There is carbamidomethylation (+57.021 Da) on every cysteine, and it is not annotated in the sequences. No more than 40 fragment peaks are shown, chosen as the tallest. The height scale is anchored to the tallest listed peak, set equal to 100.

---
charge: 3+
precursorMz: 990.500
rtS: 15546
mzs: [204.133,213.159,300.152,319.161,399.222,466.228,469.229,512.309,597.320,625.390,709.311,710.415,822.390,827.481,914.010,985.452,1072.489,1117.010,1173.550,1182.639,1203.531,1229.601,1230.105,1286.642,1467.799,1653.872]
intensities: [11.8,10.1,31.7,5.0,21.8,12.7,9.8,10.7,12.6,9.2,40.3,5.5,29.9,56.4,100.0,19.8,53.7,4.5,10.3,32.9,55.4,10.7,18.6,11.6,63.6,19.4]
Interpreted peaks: [(1467.799, "b13+"), (1203.531, "y10+"), (1072.489, "y9+"), (709.311, "y6+"), (300.152, "b3+"), (822.390, "y7+"), (399.222, "b4+"), (985.452, "y8+"), (1653.872, "b14+"), (1230.105, "y20++ isotope"), (466.228, "y4+"), (204.133, "y2+"), (1229.601, "y20++"), (512.309, "b5+"), (213.159, "internal-VL"), (625.390, "b6+"), (319.161, "y3+")]
Leading candidate: GIEVLLLTDRIDEWLMSYLNEFDGK
Estimated confidence: 0.99
Lower-ranked matches: none close
PTMs: none | Elemental formula: C135H209N31O42S | Theoretical neutral mass: 2968.4892 Da | Share of listed intensity explained: 64% | Cleavages seen: 14 of 24 | Species: Pseudomonas putida | Order taken from the database: G1-E3, L7-E13, N20-E21, G24-K25

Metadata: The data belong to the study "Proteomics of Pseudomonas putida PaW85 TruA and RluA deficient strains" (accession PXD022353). Material from Pseudomonas putida KT2440 was analysed. Conditions of this sample: strain: PaW85 (KT2440 isogenic); material: whole cells; genotype: rluA deletion; medium: M9 glucose + casamino acids; time: mid-log phase. Proteins were digested with trypsin. What were the spectra measured on? LTQ Orbitrap XL.